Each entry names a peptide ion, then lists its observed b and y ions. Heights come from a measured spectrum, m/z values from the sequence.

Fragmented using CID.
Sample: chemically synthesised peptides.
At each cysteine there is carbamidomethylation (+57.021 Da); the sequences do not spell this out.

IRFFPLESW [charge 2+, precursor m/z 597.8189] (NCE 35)
205.097[252] (y1)
270.192[41] (b2)
292.129[630] (y2)
331.195[5] (b5^2)
387.737[6] (b6^2)
417.261[26] (b3)
421.172[80] (y3)
452.258[43] (b7^2)
495.774[177] (b8^2)
534.256[33] (y4)
541.277[9] (y8^2)
564.329[701] (b4)
631.309[635] (y5)
661.382[41] (b5)
774.466[264] (b6)
778.377[20] (y6)
903.509[999] (b7)
925.445[65] (y7)
990.541[545] (b8)
1081.547[2] (y8)

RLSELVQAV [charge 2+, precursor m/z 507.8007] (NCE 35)
189.123[91] (y2)
270.192[5] (b2)
300.179[35] (b5^2)
317.182[118] (y3)
349.713[36] (b6^2)
357.224[6] (b3)
413.743[106] (b7^2)
416.250[29] (y4)
449.261[999] (b8^2)
486.267[22] (b4)
529.334[7] (y5)
599.351[48] (b5)
658.377[3] (y6)
698.420[229] (b6)
745.409[3] (y7)
826.478[241] (b7)
858.493[1] (y8)
897.515[68] (b8)

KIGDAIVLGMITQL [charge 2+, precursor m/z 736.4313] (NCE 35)
242.186[102] (b2)
260.160[89] (y2)
299.208[8] (b3)
361.208[248] (y3)
414.235[40] (b4)
434.269[2] (b9^2)
474.292[154] (y4)
485.272[61] (b5)
499.789[37] (b10^2)
556.331[52] (b11^2)
598.356[590] (b6)
605.333[195] (y5)
606.855[129] (b12^2)
662.354[586] (y6)
670.884[325] (b13^2)
697.424[754] (b7)
775.438[563] (y7)
810.508[999] (b8)
867.530[137] (b9)
874.507[403] (y8)
987.591[50] (y9)
998.570[589] (b10)
1058.628[24] (y10)
1111.654[883] (b11)
1173.655[7] (y11)
1212.702[425] (b12)
1230.676[47] (y12)
1340.761[13] (b13)
1343.760[4] (y13)

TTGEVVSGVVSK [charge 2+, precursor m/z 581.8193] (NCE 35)
203.103[187] (b2)
234.145[129] (y2)
260.124[13] (b3)
288.671[3] (y6^2)
333.213[223] (y3)
338.205[1] (y7^2)
389.167[215] (b4)
432.282[63] (y4)
452.261[80] (y9^2)
480.772[30] (y10^2)
488.235[330] (b5)
489.303[384] (y5)
531.295[41] (y11^2)
576.335[479] (y6)
587.304[14] (b6)
674.336[136] (b7)
675.404[978] (y7)
731.357[32] (b8)
774.472[525] (y8)
830.425[172] (b9)
903.515[72] (y9)
929.494[158] (b10)
960.536[999] (y10)
1016.526[52] (b11)
1061.584[9] (y11)